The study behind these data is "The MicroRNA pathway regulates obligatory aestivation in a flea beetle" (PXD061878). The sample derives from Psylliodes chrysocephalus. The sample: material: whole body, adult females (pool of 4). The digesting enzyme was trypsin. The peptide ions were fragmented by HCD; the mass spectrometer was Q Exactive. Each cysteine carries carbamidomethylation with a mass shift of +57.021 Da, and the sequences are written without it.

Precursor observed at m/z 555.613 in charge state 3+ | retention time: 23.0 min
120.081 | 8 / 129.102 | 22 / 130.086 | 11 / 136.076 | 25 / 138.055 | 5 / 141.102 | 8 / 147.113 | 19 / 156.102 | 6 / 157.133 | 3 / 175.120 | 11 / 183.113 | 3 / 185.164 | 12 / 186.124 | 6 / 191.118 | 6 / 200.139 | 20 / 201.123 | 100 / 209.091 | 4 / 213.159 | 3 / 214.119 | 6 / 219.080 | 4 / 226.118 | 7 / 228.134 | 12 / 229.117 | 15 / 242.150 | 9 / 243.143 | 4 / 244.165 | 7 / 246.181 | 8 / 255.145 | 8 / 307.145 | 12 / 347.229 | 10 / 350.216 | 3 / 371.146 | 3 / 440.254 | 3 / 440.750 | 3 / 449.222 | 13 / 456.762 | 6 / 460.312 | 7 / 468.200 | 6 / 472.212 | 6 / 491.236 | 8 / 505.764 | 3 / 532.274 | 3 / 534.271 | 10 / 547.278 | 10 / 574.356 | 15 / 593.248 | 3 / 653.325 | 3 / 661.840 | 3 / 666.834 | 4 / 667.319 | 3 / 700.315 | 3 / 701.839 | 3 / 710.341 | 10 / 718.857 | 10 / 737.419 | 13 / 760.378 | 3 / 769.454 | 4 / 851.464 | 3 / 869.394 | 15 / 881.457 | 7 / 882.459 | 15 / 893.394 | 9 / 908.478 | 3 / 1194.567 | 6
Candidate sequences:
1. DINKNDGGNYNLTVK (0.99)
Molecular formula: C70H113N21O26
Share of listed intensity explained: 56%
Cleavages seen: 12 of 14
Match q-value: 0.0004
From protein: non-specific serine/threonine protein kinase (PSYICH_LOCUS4557, A0A9P0CR31)
Location: 7367-7381
Precursor neutral mass: 1663.817 Da
Peak assignments:
129.102 y1-H2O
130.086 y1-NH3
136.076 imm Y
147.113 y1
200.139 int(IN-CO)
201.123 a2
228.134 int(IN)
229.117 b2
243.143 int(NK)
246.181 y2
347.229 y3
460.312 y4
472.212 int(NKND)
574.356 y5
653.325 y12-NH3++
661.840 y12++
700.315 b6
710.341 b13++
718.857 y13++
737.419 y6
851.464 y7
908.478 y8
1194.567 y11